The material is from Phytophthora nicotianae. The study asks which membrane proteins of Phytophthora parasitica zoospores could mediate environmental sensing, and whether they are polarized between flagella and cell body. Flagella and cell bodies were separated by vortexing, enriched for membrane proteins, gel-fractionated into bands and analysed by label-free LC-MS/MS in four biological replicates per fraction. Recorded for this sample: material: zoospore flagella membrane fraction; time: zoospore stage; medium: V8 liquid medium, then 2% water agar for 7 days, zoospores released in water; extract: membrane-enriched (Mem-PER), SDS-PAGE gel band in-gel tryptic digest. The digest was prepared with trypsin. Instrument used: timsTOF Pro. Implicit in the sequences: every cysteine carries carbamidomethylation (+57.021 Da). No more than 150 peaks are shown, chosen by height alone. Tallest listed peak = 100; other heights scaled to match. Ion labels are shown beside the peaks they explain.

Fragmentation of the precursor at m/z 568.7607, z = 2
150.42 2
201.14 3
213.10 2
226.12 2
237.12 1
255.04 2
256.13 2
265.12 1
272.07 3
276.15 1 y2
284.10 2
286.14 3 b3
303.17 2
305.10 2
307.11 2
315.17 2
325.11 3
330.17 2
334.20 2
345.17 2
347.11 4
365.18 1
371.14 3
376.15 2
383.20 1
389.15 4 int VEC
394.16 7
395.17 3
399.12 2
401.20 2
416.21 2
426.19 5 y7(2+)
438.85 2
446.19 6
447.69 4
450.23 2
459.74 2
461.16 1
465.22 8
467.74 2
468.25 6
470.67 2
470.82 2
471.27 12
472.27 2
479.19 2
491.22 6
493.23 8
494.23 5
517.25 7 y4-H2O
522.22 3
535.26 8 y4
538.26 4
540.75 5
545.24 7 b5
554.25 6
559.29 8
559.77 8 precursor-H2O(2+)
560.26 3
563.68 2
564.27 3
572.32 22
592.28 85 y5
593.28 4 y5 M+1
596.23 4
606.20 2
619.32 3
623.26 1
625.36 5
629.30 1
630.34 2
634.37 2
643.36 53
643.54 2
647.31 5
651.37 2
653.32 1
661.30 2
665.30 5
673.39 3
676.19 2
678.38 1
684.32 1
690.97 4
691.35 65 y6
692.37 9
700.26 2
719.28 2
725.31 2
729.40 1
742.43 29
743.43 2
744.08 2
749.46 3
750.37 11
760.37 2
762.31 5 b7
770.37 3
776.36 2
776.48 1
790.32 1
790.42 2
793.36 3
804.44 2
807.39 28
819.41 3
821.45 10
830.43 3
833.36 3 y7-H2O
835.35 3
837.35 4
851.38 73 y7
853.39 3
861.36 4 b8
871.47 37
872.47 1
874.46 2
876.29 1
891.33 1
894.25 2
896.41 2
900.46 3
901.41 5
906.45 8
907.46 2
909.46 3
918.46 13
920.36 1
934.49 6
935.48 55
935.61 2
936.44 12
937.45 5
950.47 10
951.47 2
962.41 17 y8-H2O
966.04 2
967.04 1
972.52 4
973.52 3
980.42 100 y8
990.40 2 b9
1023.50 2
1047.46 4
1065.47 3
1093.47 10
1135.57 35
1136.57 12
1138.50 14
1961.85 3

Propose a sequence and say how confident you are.
GVECVGCVEK
Estimated probability: 99%

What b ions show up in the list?
b3, b5, b7, b8 and b9.

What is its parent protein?
ADP-ribosylation factor GTPase-activating protein AGD10 (AM587_10008046, A0A0W8BV58), residues 550 to 559 (other genes whose proteins hold it: 2).

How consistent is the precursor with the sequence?
Expected m/z 568.7574; deviation +5.9 ppm.